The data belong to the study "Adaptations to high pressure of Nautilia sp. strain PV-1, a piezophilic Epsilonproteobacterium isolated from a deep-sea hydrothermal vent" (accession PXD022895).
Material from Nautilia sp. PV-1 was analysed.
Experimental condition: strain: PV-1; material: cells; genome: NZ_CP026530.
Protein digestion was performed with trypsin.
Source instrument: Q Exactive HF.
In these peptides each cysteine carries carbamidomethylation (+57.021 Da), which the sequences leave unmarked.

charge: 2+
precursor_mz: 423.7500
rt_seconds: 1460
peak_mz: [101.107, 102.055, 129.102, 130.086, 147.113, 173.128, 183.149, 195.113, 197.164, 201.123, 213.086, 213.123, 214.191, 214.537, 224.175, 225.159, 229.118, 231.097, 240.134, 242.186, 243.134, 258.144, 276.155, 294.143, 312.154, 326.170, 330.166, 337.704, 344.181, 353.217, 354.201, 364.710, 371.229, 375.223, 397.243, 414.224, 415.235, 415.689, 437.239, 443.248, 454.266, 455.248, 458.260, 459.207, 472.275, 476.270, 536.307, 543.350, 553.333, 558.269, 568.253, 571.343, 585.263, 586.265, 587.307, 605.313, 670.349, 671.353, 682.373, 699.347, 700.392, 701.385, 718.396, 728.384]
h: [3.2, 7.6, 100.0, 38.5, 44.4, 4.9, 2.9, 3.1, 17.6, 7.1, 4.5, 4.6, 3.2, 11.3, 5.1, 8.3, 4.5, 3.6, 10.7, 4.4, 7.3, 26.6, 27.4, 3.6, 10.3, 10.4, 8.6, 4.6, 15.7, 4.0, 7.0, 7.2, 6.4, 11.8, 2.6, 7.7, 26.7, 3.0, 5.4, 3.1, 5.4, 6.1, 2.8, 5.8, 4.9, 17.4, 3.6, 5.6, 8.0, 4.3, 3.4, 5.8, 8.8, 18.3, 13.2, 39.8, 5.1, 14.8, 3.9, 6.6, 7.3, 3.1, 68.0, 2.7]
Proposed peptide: KLETVEK
Reliability: very high, 99%
Could also be: none
Molecular formula: C37H67N9O13; Intensity explained: 79%; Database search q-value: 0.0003; Protein: C4-type zinc ribbon domain-containing protein (NAMH_1454, B9L658); Residues: 149-155; Residues whose order the peaks leave open: none
Interpreted peaks:
147.113: y(1)
276.155: y(2)
375.223: y(3)
476.270: y(4)
605.313: y(5)
718.396: y(6)
242.186: b(2)
371.229: b(3)
472.275: b(4)
571.343: b(5)
700.392: b(6)
129.102: y(1)-H2O
130.086: y(1)-NH3
258.144: y(2)-H2O
458.260: y(4)-H2O
587.307: y(5)-H2O
224.175: b(2)-H2O
225.159: b(2)-NH3
353.217: b(3)-H2O
354.201: b(3)-NH3
454.266: b(4)-H2O
455.248: b(4)-NH3
553.333: b(5)-H2O
682.373: b(6)-H2O
101.107: a(1)
214.191: a(2)
543.350: a(5)
415.235: precursor-NH3^2
173.128: internal TV-CO
201.123: internal TV
213.086: internal ET-H2O
229.118: internal VE
231.097: internal ET
243.134: internal LE
312.154: internal ETV-H2O
326.170: internal LET-H2O
330.166: internal ETV
344.181: internal LET
443.248: internal LETV
459.207: internal ETVE
102.055: imm E